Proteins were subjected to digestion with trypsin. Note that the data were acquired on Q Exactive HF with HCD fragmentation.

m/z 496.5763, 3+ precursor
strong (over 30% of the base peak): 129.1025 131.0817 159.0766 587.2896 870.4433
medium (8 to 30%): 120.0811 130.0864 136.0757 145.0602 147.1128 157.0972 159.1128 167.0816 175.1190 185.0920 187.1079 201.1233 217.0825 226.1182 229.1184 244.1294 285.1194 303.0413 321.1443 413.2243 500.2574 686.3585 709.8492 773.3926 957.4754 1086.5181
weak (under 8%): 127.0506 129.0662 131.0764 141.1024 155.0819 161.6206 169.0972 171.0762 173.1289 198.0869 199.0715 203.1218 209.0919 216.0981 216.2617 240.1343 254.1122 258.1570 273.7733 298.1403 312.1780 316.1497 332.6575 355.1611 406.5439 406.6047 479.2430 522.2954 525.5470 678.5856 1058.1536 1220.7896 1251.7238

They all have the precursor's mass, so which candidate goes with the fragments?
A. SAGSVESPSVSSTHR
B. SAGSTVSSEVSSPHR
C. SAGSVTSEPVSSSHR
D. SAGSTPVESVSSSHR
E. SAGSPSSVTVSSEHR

Choice A (SAGSVESPSVSSTHR).

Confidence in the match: very high, 99%
Matched peaks: 175.1190 y1, 312.1780 y2, 413.2243 y3, 500.2574 y4, 587.2896 y5, 686.3585 y6, 773.3926 y7, 870.4433 y8, 957.4754 y9, 479.2430 y9²⁺, 1086.5181 y10, 159.0766 b2, 216.0981 b3, 198.0869 b3-H2O, 285.1194 b4-H2O, 131.0817 a2, 127.0506 GS-H2O internal, 129.0662 AG internal, 145.0602 GS internal, 157.0972 SP-CO internal, 159.1128 SV-CO internal, 167.0816 SP-H2O internal, 169.0972 SV-H2O internal, 185.0920 SP internal, 187.1079 SV internal, 199.0715 ES-H2O internal, 201.1233 VE-CO internal, 217.0825 ES internal, 226.1182 GSV-H2O internal, 229.1184 VE internal, 244.1294 GSV internal, 298.1403 SVE-H2O internal, 316.1497 SVE internal